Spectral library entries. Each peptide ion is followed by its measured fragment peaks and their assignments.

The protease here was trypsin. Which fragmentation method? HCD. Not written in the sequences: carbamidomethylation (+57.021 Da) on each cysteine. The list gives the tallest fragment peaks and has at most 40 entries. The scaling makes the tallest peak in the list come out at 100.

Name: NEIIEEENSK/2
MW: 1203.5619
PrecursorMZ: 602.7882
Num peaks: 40
129.10 38 y1-H2O
130.09 9 y1-NH3
147.11 19 y1
171.08 9
181.06 9
186.12 9
199.07 19
199.18 100
212.10 34
214.12 8
216.10 47 a2
226.08 22 b2-H2O
227.17 25
234.15 33 y2
244.09 78 b2
313.15 13
348.19 14 y3
357.18 30 b3
450.22 16
477.23 11 y4
480.71 25
481.21 35
489.72 86
579.26 14
606.27 26 y5
666.29 21
717.30 13 y6-H2O
735.31 35 y6
745.29 10
767.34 44
787.36 10
805.38 8
848.40 53 y7
863.38 11
881.38 50
890.36 11
961.47 31
978.44 87
991.42 9
1100.50 9
Confidence: 0.99

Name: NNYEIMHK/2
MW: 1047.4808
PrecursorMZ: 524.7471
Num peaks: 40
110.07 71 imm H
115.05 13
120.08 11
129.10 100 y1-H2O
130.09 31 y1-NH3
136.08 89 imm Y
147.11 60 y1
156.08 12
157.06 10
167.04 10
184.07 45
185.05 11
187.15 10
195.04 19
201.10 12 a2
202.08 17
210.03 41
212.07 42 b2-NH3
225.48 9
229.09 62 b2
266.16 25 y2-H2O
269.11 23 int. MH
275.21 29
284.17 57 y2
293.11 20 int. YE
330.11 14
375.13 17 b3-NH3
388.29 9
392.16 13 b3
415.21 29 y3
444.22 10
514.11 21
528.30 25 y4
639.33 15 y5-H2O
657.34 32 y5
661.34 10
705.36 10
820.40 31 y6
847.38 21
880.42 11
Confidence: 0.99